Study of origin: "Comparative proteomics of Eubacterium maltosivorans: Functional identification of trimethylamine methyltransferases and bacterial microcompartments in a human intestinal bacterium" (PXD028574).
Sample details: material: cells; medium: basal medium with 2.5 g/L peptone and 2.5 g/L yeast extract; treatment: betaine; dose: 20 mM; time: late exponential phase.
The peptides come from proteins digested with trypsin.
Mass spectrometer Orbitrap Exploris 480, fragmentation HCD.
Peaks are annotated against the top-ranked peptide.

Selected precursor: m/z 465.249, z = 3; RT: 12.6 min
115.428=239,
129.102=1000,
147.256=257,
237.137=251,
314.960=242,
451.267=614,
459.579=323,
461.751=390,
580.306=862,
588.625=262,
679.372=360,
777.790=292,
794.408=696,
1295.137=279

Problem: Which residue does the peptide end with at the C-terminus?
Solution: Arginine, i.e. R.

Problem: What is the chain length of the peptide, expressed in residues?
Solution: Residue count: 11.

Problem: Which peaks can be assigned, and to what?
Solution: y3+ at 451.267; y4+ at 580.306; y5+ at 679.372; y6+ at 794.408; y7++ at 461.751; prec-NH3+++ at 459.579

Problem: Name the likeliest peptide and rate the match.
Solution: KVDEKDVEYLR
Confidence in the match: 0.99
Other candidates: none found